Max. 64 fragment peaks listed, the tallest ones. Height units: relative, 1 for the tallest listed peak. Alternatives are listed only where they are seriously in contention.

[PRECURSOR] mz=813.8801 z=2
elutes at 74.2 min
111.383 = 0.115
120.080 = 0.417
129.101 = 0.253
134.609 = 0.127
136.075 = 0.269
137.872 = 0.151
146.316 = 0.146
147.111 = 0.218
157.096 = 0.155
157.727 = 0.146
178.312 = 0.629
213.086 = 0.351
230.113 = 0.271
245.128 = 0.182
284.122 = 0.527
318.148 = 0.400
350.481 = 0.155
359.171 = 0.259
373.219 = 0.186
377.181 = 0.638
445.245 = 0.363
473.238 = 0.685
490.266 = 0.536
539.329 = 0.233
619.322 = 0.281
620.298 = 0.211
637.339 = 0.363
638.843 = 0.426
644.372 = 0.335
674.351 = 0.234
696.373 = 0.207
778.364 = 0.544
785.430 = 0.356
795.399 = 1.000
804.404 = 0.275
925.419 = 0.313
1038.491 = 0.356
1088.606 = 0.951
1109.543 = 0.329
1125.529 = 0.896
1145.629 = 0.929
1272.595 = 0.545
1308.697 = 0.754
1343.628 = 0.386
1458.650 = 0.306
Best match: APDAFSLLDEEEYK
Confidence in the match: almost certain
Other contenders: -
Modified residues: none; Monoisotopic mass: 1625.7461 Da; Explained intensity: 29%; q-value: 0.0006
Identified fragments:
111.383 = 0.115 (?)
120.080 = 0.417 (immonium F)
129.101 = 0.253 (y1-H2O)
134.609 = 0.127 (?)
136.075 = 0.269 (immonium Y)
137.872 = 0.151 (?)
146.316 = 0.146 (?)
147.111 = 0.218 (y1)
157.096 = 0.155 (?)
157.727 = 0.146 (?)
178.312 = 0.629 (?)
213.086 = 0.351 (?)
230.113 = 0.271 (?)
245.128 = 0.182 (?)
284.122 = 0.527 (b3)
318.148 = 0.400 (?)
350.481 = 0.155 (?)
359.171 = 0.259 (?)
373.219 = 0.186 (?)
377.181 = 0.638 (?)
445.245 = 0.363 (?)
473.238 = 0.685 (?)
490.266 = 0.536 (?)
539.329 = 0.233 (?)
619.322 = 0.281 (?)
620.298 = 0.211 (?)
637.339 = 0.363 (?)
638.843 = 0.426 (?)
644.372 = 0.335 (?)
674.351 = 0.234 (?)
696.373 = 0.207 (?)
778.364 = 0.544 (y13^2)
785.430 = 0.356 (?)
795.399 = 1.000 (?)
804.404 = 0.275 (?)
925.419 = 0.313 (y7)
1038.491 = 0.356 (y8)
1088.606 = 0.951 (?)
1109.543 = 0.329 (?)
1125.529 = 0.896 (y9)
1145.629 = 0.929 (?)
1272.595 = 0.545 (y10)
1308.697 = 0.754 (?)
1343.628 = 0.386 (y11)
1458.650 = 0.306 (y12)

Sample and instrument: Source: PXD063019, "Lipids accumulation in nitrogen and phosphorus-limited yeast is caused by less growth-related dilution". Species listed for the study: Yarrowia lipolytica and Rhodotorula toruloides. Enzymatic digestion was performed using trypsin. Peptide fragmentation: HCD.